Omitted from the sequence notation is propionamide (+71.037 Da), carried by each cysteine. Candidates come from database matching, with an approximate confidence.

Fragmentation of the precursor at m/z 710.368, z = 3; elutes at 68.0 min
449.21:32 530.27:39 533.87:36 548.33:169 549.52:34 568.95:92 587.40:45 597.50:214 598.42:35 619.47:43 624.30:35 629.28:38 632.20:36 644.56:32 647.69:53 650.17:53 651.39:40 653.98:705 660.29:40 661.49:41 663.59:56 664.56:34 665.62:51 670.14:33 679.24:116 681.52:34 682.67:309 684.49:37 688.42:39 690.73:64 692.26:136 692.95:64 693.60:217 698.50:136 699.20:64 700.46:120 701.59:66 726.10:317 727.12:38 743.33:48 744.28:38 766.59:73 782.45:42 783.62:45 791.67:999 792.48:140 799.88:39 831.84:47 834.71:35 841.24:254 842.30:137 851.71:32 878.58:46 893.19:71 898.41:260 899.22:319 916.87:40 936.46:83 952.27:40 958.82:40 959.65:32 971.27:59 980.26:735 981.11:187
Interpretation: GLYDVMSGIGAHEVIIETPK [firm, 99%]
Mods: none; Formula: C95H153N23O30S; Backbone bonds with an ion: 11 of 19; Residues the ladder does not order: G1-L2, A11-V14, I16-K20
Peak identities:
587.40 y5
700.46 y6 +I
568.95 y10 2+
597.50 y11 2+ +G
653.98 y12 2+ +I
682.67 y13 2+ +G
726.10 y14 2+ +S
791.67 y15 2+ +M
841.24 y16 2+ +V
898.41 y17 2+ +D
980.26 y18 2+ +Y
449.21 b4
548.33 b5 +V
679.24 b6 +M
936.46 b9 +SGI
530.27 b5-H2O
549.52 b5 M+1
701.59 y6 M+1

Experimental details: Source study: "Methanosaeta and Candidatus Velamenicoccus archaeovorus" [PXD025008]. Proteins were digested with trypsin. Tandem mass spectra were obtained on LTQ Orbitrap Velos by means of CID fragmentation. Fragment masses are of low resolution, good to about 0.5 m/z.